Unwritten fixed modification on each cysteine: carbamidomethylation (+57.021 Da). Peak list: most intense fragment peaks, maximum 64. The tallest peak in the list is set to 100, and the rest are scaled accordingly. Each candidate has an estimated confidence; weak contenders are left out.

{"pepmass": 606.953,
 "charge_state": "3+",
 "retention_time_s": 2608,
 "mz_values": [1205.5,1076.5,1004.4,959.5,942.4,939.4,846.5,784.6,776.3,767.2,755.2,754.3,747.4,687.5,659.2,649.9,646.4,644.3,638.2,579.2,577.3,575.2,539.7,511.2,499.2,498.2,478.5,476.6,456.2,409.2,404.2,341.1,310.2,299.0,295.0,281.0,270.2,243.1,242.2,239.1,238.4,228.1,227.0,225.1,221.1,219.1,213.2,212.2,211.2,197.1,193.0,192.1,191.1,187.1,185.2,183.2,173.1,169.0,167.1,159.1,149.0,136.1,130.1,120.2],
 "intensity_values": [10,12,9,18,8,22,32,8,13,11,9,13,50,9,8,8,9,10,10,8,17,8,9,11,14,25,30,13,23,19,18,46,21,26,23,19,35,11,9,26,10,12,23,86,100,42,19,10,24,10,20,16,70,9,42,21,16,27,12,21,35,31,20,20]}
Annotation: 191.1 = a2 | 185.2 = y3^2+ | 219.1 = b2 | 136.1 = Y immonium | 478.5 = y11^3+ | 498.2 = y4 | 939.4 = y7 | 120.2 = F immonium | 776.3 = y6 | 1076.5 = y8 | 1205.5 = y9
Rank 1: AFAPVQEHYYDEPPR
Match confidence: near certain, 99%
Modified residues: none; Calculated mass: 1817.8373 Da; Explained intensity: 23%; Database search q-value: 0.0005; Source protein: Aminotransferase class-III (MSMEG_5211, A0R2R8); Species: Mycolicibacterium smegmatis; Neutral mass: 1817.837 Da; Residues whose order the peaks leave open: A1-F2, A3-P4, V5-Q6, Y10-D11, P13-R15

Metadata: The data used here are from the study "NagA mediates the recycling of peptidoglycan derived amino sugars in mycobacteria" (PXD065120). The sample under study is from Mycolicibacterium smegmatis. Sample conditions: material: whole cells; medium: Middlebrook 7H9; time: mid-exponential phase (OD600 0.8); genotype: nagA deletion mutant. Protein cleavage by trypsin. Spectra from Orbitrap Fusion. Low-resolution MS/MS; allow 0.5 m/z on fragment masses.